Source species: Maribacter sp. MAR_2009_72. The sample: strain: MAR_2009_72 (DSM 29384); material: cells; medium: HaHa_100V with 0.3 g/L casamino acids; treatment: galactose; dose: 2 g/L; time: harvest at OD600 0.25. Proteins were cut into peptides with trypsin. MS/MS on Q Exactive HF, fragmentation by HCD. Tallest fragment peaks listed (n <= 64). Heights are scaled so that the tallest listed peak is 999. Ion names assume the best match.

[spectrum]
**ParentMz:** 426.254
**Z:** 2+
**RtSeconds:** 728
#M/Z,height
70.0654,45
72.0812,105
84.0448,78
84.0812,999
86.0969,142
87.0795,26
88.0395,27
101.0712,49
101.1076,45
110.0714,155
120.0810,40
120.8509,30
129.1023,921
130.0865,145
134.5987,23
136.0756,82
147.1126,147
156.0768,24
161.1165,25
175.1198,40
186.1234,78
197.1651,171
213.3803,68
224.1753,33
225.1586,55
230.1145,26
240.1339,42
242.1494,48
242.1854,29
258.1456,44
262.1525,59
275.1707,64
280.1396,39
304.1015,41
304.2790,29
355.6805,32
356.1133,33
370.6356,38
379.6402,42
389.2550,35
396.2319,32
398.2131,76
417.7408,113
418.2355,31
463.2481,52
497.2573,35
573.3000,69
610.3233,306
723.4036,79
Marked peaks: 147.1126 is y1, 275.1707 is y2, 463.2481 is y4, 610.3233 is y5, 723.4036 is y6, 242.1854 is b2, 389.2550 is b3, 129.1023 is y1-H2O, 130.0865 is y1-NH3, 258.1456 is y2-NH3, 224.1753 is b2-H2O, 225.1586 is b2-NH3, 101.1076 is a1, 417.7408 is precursor-NH3(2+), 84.0448 is immonium Q-NH3, 84.0812 is immonium K-NH3, 86.0969 is immonium L/I, 101.0712 is immonium Q, 120.0810 is immonium F
Putative IDs:
  KIFSTQK | 99%
Matched intensity: 68%
Bonds covered: 5 of 6
Precursor neutral mass: 850.493 Da